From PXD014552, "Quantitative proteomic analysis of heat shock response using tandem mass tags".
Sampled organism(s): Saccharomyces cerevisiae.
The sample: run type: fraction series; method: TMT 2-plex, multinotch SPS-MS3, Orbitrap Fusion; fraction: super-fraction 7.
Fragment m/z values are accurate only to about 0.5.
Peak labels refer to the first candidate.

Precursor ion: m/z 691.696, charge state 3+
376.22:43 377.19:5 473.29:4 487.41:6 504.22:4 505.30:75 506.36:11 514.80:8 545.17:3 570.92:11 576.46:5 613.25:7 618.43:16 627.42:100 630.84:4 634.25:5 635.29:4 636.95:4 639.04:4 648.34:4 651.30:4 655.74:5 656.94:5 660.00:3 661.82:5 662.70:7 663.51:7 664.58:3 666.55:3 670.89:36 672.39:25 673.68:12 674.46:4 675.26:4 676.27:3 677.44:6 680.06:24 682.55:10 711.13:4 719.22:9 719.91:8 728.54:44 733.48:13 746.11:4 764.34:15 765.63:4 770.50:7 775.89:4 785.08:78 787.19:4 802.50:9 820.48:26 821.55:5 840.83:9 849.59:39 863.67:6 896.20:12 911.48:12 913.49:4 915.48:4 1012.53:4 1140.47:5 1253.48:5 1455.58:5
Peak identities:
376.22: y1
505.30: y2
618.43: y3
733.48: y4
820.48: y5
504.22: b2
651.30: b3
764.34: b4
911.48: b5
1140.47: b7
570.92: b7++
627.42: b8++
670.89: b9++
1455.58: b10
728.54: b10++
785.08: b11++
849.59: b12++
802.50: y5-H2O
634.25: b3-NH3
661.82: b9-H2O++
719.22: b10-H2O++
840.83: b12-H2O++ or b12-NH3++
377.19: y1 M+1
506.36: y2 M+1
821.55: y5 M+1
Potential peptides:
1. (+229.16)-C(+57.02)NFLFDNLSDLEK(+229.16): 0.99
Modified residues: a TMT 6/10/11-plex tag on the N-terminus, carbamidomethylation on C1 and a TMT 6/10/11-plex tag on K13; Chemical formula: C87[13C]8H147N19[15N]2O28S; Share of listed intensity explained: 71%; From protein: Nonsense-mediated mRNA decay protein 3 (UPF3, P48412); Residues: 148-160; Protein's organism: Saccharomyces cerevisiae; Precursor neutral mass: 2072.066 Da